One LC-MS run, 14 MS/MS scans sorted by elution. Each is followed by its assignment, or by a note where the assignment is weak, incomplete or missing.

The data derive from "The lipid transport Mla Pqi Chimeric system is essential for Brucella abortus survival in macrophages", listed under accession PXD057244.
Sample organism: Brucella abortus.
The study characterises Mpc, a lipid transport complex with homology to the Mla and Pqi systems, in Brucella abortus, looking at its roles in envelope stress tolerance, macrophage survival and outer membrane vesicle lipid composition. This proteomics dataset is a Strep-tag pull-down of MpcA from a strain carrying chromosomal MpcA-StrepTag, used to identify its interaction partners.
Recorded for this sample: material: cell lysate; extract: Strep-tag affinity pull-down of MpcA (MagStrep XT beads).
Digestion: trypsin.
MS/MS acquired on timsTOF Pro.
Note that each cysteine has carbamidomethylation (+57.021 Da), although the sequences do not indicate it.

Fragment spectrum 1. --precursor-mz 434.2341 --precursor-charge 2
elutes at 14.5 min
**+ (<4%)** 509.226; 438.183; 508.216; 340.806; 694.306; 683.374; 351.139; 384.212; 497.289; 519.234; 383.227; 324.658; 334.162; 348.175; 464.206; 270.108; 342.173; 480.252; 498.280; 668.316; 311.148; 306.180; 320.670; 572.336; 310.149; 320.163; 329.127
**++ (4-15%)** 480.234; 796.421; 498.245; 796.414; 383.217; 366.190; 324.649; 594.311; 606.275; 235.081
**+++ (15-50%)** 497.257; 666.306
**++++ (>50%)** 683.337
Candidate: AIWNHAR
Certainty: confident
Explained peaks:
  342.173 y5^2
  366.190 y3-NH3
  383.217 y3
  480.234 y4-NH3
  497.257 y4
  509.226 internal WNHA
  666.306 y5-NH3
  683.337 y5
  796.421 y6

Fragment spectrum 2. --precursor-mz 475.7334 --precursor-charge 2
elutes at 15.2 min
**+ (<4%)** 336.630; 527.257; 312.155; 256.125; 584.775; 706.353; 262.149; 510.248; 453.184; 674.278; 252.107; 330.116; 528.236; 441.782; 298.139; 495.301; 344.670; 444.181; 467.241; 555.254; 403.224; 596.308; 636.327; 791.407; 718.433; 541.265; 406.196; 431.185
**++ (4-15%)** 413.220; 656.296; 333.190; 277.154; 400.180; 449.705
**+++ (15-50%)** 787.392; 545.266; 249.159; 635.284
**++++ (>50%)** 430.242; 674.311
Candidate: YLEDPASR
Certainty: confident
Explained peaks:
  249.159 a2
  262.149 y2
  277.154 b2
  333.190 y3
  406.196 b3
  413.220 y4-NH3
  430.242 y4
  527.257 y5-H2O
  528.236 y5-NH3
  545.266 y5
  656.296 y6-H2O
  674.311 y6
  787.392 y7

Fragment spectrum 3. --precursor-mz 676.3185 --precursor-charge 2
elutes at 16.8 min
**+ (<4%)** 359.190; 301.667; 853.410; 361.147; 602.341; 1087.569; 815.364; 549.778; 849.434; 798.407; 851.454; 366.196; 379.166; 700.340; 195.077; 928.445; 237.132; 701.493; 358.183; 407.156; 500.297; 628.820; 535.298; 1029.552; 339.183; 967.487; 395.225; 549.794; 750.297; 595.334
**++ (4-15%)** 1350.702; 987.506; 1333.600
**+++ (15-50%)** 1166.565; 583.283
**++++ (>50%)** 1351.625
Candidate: ADGYIDDAERAR
Certainty: probable
Explained peaks:
  359.190 y6^2
  407.156 b4
  583.283 y10^2
  602.341 y5
  700.340 y6-NH3
  750.297 b7
  815.364 y7-NH3
  928.445 y8-NH3
  1351.625 precursor

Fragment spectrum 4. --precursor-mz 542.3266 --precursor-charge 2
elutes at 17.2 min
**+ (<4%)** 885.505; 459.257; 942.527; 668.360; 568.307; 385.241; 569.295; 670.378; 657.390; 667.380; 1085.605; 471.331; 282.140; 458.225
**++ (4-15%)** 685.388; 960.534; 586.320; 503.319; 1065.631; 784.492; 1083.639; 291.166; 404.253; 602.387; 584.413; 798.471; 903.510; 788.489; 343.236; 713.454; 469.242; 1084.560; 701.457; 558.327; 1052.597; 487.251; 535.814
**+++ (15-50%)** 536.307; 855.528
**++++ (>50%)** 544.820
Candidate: EVAAELKPVK
Certainty: probable
Explained peaks:
  282.140 b3-H2O
  343.236 y3
  471.331 y4
  584.413 y5
  713.454 y6
  784.492 y7
  855.528 y8
  1083.639 precursor

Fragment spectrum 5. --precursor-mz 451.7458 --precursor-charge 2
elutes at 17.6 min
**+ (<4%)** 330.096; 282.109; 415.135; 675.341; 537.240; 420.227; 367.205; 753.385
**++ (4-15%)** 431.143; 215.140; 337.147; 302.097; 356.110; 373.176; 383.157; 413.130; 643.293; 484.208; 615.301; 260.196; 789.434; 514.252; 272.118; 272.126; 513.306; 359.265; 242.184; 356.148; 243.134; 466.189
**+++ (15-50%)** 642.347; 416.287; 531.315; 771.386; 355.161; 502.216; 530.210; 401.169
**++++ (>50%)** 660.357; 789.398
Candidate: LEEDGVIK
Certainty: confident
Explained peaks:
  215.140 a2
  242.184 y2-H2O
  243.134 b2
  260.196 y2
  272.126 internal DGV
  302.097 internal EDG
  359.265 y3
  401.169 internal EDGV
  416.287 y4
  431.143 internal EEDG
  513.306 y5-H2O
  531.315 y5
  615.301 a6
  642.347 y6-H2O
  643.293 b6
  660.357 y6
  771.386 y7-H2O
  789.398 y7

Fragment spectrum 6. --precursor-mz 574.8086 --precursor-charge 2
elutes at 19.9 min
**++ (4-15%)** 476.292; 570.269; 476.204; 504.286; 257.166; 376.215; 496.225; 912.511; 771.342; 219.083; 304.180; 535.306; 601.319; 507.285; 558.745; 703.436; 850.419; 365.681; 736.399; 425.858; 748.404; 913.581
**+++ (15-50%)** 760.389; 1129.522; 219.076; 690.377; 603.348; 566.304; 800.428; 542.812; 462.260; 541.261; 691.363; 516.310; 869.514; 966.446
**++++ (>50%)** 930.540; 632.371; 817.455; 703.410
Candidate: AM(+15.99)INAGVTTVR
Certainty: probable
Explained peaks:
  219.083 b2
  542.812 precursor-CH4SO^2
  632.371 y6
  703.410 y7
  800.428 y8-NH3
  817.455 y8
  930.540 y9

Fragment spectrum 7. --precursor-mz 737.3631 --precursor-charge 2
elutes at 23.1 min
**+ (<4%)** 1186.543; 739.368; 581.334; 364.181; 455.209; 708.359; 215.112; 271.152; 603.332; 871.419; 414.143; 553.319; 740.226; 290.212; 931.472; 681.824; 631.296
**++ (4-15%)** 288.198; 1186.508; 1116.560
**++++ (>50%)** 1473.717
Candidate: IEDVEREAEDIR
Certainty: probable
Explained peaks:
  288.198 y2
  871.419 b7
  1116.560 y9
  1186.508 b10
  1473.717 precursor

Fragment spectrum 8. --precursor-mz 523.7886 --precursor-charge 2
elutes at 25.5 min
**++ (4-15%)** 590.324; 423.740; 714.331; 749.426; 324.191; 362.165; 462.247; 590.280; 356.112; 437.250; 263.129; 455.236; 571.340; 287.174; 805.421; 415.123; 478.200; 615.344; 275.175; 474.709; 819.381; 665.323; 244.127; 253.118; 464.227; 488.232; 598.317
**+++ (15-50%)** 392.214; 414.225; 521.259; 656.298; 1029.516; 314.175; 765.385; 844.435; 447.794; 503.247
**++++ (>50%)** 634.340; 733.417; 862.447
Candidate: ALEVLESTGK
Certainty: confident
Explained peaks:
  287.174 y3-H2O
  314.175 b3
  392.214 y4
  503.247 y5-H2O
  521.259 y5
  634.340 y6
  733.417 y7
  844.435 y8-H2O
  862.447 y8

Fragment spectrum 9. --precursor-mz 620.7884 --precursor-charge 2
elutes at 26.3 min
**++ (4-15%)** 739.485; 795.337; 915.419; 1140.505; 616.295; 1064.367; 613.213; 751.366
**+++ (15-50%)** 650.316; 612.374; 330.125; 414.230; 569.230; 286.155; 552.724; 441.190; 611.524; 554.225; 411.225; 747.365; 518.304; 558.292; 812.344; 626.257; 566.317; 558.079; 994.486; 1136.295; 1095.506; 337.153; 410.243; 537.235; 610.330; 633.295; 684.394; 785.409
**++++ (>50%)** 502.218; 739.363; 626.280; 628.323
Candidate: EAEQPALPDAAE
Certainty: probable
Explained peaks:
  330.125 b3
  502.218 y5
  537.235 b5-H2O
  626.280 b6
  739.363 b7

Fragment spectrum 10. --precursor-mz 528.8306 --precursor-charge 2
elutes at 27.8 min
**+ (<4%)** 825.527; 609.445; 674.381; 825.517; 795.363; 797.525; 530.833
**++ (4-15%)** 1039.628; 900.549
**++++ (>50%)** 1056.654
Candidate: RLILLSEGR
Certainty: probable
Explained peaks:
  609.445 b5
  674.381 y6
  797.525 a7
  825.517 b7
  900.549 y8
  1056.654 precursor

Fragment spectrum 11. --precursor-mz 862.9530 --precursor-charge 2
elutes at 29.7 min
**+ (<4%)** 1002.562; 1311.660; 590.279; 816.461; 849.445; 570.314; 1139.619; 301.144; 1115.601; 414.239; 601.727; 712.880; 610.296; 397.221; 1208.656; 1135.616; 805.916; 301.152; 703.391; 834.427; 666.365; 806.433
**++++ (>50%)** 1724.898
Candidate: GGSVIGDHSVILAGTGER
Certainty: probable
Explained peaks:
  301.152 b4
  414.239 b5
  570.314 y11^2
  712.880 y14^2
  816.461 y8
  1002.562 y10
  1135.616 b12
  1139.619 y11
  1311.660 y13
  1724.898 precursor

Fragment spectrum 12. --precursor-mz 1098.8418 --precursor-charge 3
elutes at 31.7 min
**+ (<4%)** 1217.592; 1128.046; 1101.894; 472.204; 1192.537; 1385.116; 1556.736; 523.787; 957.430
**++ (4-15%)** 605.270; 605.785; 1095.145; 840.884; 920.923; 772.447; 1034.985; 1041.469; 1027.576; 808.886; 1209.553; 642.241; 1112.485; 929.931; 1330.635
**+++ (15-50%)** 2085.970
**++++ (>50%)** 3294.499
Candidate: LGCLVEDDKSTEPAVEDQVPAPDDGEQPGAR
Certainty: possible
Explained peaks:
  472.204 internal VEDQ
  605.270 y12^2
  642.241 internal PDDGEQ
  840.884 y16^2
  920.923 b17-H2O^2
  929.931 b17^2
  1034.985 b19-NH3^2
  1041.469 y10
  1112.485 y11
  1192.537 y12-NH3
  1209.553 y12
  2085.970 b19
  3294.499 precursor

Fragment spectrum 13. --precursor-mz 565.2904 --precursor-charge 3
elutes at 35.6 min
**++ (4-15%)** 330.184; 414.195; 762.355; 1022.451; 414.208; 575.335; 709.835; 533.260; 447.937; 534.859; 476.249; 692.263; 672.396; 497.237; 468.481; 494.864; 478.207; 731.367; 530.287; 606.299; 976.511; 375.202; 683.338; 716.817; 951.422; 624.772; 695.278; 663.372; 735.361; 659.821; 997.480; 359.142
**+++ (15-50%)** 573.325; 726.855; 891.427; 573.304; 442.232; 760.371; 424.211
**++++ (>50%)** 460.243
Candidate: AGISFGKDDMVIPESK
Certainty: probable
Explained peaks:
  442.232 y4-H2O
  460.243 y4
  476.249 b5
  573.325 y5
  672.396 y6
  683.338 y12^2
  726.855 y13^2
  891.427 b9
  1022.451 b10

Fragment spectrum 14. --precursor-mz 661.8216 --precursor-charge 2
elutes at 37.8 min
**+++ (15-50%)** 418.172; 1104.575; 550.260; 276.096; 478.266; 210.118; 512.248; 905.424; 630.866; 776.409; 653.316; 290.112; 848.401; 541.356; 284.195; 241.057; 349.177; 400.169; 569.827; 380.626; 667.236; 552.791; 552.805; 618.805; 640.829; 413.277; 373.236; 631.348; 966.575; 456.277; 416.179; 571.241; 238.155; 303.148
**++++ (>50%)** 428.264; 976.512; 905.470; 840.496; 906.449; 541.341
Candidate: SMGAAELLDYPR
Certainty: probable
Explained peaks:
  276.096 b3
  400.169 b5-H2O
  418.172 b5
  550.260 y4
  552.791 y10^2
  653.316 precursor-NH3^2
  905.470 y7
  976.512 y8
  1104.575 y10